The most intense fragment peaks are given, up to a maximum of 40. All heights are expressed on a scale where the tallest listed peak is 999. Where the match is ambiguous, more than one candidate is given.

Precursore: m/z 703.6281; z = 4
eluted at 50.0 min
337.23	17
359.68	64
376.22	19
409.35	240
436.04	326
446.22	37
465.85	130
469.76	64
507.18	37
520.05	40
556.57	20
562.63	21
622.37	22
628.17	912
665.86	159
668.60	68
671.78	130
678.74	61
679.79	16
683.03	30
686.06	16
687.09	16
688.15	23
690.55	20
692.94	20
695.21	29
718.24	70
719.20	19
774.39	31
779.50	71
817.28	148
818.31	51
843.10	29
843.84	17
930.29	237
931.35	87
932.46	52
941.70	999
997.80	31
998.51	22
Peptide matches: {"(+229.16)-YNPNVLPVQC(+47.98)TGK(+229.16)RDEDK(+229.16)": "favoured, 75%"}
Precursor neutral mass: 2810.483 Da
Assigned peaks: 409.35 is b5++, 446.22 is y5++, 465.85 is b6++, 507.18 is b2+, 628.17 is y12+++ or b9++, 665.86 is y13+++, 779.50 is y9++, 817.28 is b5+, 818.31 is b5+ 13C, 930.29 is b6+, 931.35 is b6+ 13C, 941.70 is y12++

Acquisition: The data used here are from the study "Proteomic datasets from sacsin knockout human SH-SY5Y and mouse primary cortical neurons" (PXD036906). Sample species: Mus musculus. Digestion was done with trypsin. Acquired with CID fragmentation. MS2 resolution: low (0.5 m/z tolerance).